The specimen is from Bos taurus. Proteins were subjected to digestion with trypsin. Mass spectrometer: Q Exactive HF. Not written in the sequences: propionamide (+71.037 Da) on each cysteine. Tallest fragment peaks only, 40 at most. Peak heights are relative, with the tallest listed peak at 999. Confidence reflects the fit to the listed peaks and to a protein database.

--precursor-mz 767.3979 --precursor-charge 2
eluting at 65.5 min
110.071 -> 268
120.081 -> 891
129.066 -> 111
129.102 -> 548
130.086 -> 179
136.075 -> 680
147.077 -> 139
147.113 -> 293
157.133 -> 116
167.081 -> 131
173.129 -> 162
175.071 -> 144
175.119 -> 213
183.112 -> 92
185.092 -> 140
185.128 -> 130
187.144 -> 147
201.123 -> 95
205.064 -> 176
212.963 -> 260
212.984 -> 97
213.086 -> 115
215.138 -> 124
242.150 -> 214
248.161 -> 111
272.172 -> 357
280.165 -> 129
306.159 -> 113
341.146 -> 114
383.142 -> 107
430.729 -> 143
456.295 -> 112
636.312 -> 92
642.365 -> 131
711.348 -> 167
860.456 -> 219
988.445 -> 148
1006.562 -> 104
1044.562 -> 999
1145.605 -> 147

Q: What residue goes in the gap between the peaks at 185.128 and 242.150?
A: A difference of 57.022 is observed; it matches glycine (G), residue mass 57.021.

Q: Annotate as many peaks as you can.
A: {"1044.56": "y9", "120.08": "imm F", "272.17": "y2", "242.15": "b3", "175.12": "y1", "1145.61": "y10", "642.37": "y5", "185.13": "b2", "157.13": "a2", "456.30": "y4"}

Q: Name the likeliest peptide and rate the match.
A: ALGM(ox)TPSAFWALPR
Confidence: 99%

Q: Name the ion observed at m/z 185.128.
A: The ion b2 accounts for m/z 185.128: the first 2 residues (AL), charge 1+.

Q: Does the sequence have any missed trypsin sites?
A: No site was missed.